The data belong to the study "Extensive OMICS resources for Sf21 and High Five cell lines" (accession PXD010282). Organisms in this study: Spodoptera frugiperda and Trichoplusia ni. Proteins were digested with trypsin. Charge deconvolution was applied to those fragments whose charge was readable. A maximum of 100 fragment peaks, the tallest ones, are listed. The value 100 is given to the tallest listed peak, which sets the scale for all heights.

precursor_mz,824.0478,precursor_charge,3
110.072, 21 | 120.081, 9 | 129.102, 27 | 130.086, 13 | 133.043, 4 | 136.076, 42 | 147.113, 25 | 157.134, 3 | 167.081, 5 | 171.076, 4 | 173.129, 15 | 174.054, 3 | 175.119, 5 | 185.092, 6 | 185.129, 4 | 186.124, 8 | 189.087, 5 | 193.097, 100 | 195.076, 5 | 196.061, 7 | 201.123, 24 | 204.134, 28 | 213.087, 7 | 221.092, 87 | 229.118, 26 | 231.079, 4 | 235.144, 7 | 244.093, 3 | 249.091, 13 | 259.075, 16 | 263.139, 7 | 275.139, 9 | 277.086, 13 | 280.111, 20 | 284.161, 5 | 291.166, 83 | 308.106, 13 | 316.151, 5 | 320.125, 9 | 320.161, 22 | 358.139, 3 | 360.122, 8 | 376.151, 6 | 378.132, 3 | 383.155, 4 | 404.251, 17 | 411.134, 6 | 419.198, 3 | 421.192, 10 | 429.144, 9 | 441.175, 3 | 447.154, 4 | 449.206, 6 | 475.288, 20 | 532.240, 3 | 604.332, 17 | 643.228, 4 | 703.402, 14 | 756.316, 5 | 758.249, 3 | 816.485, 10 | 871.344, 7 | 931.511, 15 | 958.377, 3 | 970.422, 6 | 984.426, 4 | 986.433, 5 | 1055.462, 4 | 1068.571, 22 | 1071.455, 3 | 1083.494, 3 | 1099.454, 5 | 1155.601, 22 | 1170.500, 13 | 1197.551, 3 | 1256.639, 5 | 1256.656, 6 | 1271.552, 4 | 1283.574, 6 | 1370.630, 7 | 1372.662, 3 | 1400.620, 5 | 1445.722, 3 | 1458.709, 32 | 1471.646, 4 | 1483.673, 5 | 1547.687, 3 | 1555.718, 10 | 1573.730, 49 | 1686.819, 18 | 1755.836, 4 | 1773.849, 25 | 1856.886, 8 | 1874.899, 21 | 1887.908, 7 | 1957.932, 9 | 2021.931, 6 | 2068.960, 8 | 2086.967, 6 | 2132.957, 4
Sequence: GYVEM(ox)TSIDSDTSHDIVEAISGK - 99%
Modified residues: oxidation on M5; Chemical formula: C103H164N26O42S; Precursor error: -0.1 ppm; Backbone bonds with an ion: 21 of 22; Observed mass: 2469.122 Da; Stretches of unproven order: G1-Y2
Peaks accounted for: 147.113 [y1], 204.134 [y2], 291.166 [y3], 404.251 [y4], 475.288 [y5], 604.332 [y6], 703.402 [y7], 816.485 [y8], 931.511 [y9], 1068.571 [y10], 1155.601 [y11], 1256.656 [y12], 1458.709 [y14], 1573.730 [y15], 1686.819 [y16], 1773.849 [y17], 1874.899 [y18], 2021.931 [y19], 221.092 [b2], 320.161 [b3], 449.206 [b4], 1099.454 [b10], 129.102 [y1-18], 130.086 [y1-17], 186.124 [y2-18], 1555.718 [y15-18], 1755.836 [y17-18], 1856.886 [y18-18], 1957.932 [y19-64], 2086.967 [y20-64], 2132.957 [y20-18], 532.240 [b5-64], 193.097 [a2], 157.134 [int(AI-28)], 171.076 [int(TS-18)], 173.129 [int(SI-28)], 185.129 [int(AI)], 189.087 [int(TS)], 201.123 [int(SI)], 229.118 [int(VE)], 231.079 [int(M(ox)T-18)], 235.144 [int(YV-28)], 249.091 [int(M(ox)T)], 259.075 [int(EM(ox)-18)], 263.139 [int(YV)], 277.086 [int(EM(ox))], 316.151 [int(SID)], 360.122 [int(EM(ox)T-18)], 376.151 [int(VEM(ox))], 378.132 [int(EM(ox)T)], 441.175 [int(DTSH)], 110.072 [Imm-H], 136.076 [Imm-Y]